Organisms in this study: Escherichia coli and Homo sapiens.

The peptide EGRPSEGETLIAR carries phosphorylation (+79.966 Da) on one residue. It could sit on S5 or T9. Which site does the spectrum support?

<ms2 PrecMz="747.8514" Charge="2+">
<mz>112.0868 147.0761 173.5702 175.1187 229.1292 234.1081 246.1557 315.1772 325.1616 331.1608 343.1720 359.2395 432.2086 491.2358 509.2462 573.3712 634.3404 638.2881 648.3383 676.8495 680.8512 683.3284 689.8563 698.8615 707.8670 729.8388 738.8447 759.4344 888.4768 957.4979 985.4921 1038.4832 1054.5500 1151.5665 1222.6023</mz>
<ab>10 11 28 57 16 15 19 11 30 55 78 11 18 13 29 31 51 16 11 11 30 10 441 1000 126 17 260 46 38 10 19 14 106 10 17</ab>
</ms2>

ion(s): y5 at 573.3712, y7 at 759.4344 and y8 at 888.4768 | fits: S5 | does not fit: T9. The modification is on S5: EGRPS[Phospho]EGETLIAR.

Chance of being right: 99%
Matched peaks: precursor-H3PO4++ = 698.8615 | precursor-H2O++ = 738.8447 | y10-H3PO4 = 1054.5500 | b3 = 343.1720 | y1 = 175.1187 | y12-H3PO4++ = 634.3404 | y7 = 759.4344 | y8 = 888.4768 | y5 = 573.3712 | b3-H2O = 325.1616 | b5-H3PO4 = 509.2462 | y2 = 246.1557 | b12-H3PO4 = 1222.6023 | y2-NH3 = 229.1292 | b6-H3PO4 = 638.2881 | b10-H3PO4 = 1038.4832 | a3 = 315.1772 | y3 = 359.2395 | y12++ = 683.3284 | b11-H3PO4 = 1151.5665 | y9-H3PO4 = 957.4979 | imm R-NH3 = 112.0868